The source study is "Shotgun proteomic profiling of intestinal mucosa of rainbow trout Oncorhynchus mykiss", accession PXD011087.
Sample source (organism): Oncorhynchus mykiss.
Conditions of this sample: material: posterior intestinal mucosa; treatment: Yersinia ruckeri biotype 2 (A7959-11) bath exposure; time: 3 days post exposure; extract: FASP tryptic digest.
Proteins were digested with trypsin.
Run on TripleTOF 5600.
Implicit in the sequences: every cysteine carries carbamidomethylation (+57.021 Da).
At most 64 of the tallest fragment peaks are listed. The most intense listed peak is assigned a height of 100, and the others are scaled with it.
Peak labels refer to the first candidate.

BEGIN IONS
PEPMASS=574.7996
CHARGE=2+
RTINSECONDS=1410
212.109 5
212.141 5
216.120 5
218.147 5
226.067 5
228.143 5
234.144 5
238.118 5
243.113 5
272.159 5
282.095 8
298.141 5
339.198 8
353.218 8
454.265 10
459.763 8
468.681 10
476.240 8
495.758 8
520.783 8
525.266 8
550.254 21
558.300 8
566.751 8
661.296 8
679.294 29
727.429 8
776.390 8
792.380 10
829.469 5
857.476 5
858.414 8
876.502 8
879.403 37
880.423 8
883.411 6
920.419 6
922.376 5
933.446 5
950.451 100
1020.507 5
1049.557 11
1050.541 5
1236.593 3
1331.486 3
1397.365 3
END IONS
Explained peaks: 950.451 -> y9, 879.403 -> y8, 679.294 -> y6, 550.254 -> y5, 792.380 -> y7, 339.198 -> b4-H2O, 525.266 -> y10++, 661.296 -> y6-H2O, 272.159 -> int. ASI
Peptide matches:
1. VVASIENSSSR [0.99]
Mods: none; Molecular formula: C46H81N15O19; Theoretical neutral mass: 1147.5833 Da; Precursor mass error: +1.2 ppm; Cleavages seen: 6 of 10; Precursor neutral mass: 1147.585 Da